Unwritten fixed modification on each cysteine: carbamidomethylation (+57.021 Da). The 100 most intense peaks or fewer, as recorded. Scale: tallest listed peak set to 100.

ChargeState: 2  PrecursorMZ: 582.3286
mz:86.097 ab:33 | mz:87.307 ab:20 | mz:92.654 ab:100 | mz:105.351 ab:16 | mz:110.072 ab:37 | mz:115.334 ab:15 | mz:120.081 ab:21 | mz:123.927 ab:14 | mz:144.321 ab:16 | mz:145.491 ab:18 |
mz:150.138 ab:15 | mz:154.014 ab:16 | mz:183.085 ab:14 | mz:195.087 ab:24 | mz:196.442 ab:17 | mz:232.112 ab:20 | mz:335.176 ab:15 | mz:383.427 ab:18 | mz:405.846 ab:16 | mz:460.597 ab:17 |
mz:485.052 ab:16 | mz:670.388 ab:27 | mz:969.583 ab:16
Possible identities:
* GHSIVPVVEAR, probability 0.60
* other, probability 0.40
Peak annotations:
86.10,immonium L/I
110.07,immonium H
195.09,b2+
670.39,y6+
969.58,y9+

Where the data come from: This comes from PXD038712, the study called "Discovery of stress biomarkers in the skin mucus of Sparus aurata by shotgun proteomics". The sample is from Sparus aurata. Recorded for this sample: material: skin mucus; treatment: hypoxia. Digest: trypsin. Data were collected on Q Exactive.